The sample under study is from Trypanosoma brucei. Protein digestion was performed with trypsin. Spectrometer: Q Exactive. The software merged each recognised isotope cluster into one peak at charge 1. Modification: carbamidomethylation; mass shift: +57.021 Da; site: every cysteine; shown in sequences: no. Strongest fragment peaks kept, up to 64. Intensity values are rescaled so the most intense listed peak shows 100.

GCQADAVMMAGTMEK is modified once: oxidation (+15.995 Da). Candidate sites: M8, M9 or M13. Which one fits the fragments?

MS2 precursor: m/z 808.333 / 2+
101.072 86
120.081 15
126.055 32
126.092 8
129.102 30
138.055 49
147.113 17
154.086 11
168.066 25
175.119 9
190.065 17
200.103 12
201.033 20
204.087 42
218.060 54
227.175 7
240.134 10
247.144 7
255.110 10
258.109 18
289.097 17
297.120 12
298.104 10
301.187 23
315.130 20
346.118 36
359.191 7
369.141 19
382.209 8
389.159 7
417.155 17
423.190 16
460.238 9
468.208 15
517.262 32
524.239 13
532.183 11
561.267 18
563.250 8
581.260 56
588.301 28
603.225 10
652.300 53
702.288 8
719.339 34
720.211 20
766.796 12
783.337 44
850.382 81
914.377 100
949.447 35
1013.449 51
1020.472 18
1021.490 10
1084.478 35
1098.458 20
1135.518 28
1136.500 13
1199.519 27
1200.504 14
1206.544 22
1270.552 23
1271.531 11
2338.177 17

Looking at y3 at 423.190, y5 at 581.260 and y6 at 652.300, the match is with M13, not with M9. y5 at 581.260, y6 at 652.300 and y7 at 783.337 will fit M13 but will not fit M8. Site: M13. Peptide: GCQADAVMMAGTM[+15.9949]EK.

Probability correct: 99%
Fragment assignments: imm. Q at 101.072, y1-H2O at 129.102, y1 at 147.113, a2 at 190.065, b2 at 218.060, int(ADA) at 258.109, int(QAD) at 315.130, b3 at 346.118, y3-CH4SO at 359.191, a4 at 389.159, b4 at 417.155, y3 at 423.190, y4-CH4SO at 460.238, y5-CH4SO at 517.262, y4 at 524.239, b5 at 532.183, y5-H2O at 563.250, y5 at 581.260, y6-CH4SO at 588.301, b6 at 603.225, y6 at 652.300, b7 at 702.288, y7-CH4SO at 719.339, y7 at 783.337, y8-CH4SO at 850.382, y8 at 914.377, y9-CH4SO at 949.447, y9 at 1013.449, y10 at 1084.478, y11-CH4SO at 1135.518, y11 at 1199.519, y12-CH4SO at 1206.544, y12 at 1270.552